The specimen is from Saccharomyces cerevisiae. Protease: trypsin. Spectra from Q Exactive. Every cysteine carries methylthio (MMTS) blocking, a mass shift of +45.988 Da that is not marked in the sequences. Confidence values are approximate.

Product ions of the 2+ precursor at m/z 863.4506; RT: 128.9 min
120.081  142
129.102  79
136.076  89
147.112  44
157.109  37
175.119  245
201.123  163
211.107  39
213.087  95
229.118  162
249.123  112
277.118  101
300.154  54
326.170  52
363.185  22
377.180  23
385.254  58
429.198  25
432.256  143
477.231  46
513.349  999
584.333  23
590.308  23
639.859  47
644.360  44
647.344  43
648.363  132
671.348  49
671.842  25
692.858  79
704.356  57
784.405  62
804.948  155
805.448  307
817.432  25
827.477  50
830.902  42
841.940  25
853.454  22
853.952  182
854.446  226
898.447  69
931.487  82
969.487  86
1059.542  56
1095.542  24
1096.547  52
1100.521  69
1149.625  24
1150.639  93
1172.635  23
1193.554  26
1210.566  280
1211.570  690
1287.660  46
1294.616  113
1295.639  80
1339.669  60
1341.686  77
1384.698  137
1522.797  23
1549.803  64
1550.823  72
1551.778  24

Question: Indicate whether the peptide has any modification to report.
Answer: Nope.

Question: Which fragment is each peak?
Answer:
147.11: y1
363.19: y3
477.23: y4
590.31: y5
704.36: y6
817.43: y7
931.49: y8
1059.54: y9
1172.64: y10
1287.66: y11
1384.70: y12
692.86: y12^2+
229.12: b2
129.10: y1-H2O
211.11: b2-H2O
201.12: a2
854.45: precursor-H2O^2+

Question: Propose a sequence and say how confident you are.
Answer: EVLPDLQNLNLNTDK
Probability: 0.99
Looks chimeric with: FETDLYESATSELMANHSVQTGR/3 at m/z 862.73, with y1 175.12, b2 277.12, y6 647.34, y7 784.41, y8 898.45, y9 969.49, y10 1100.52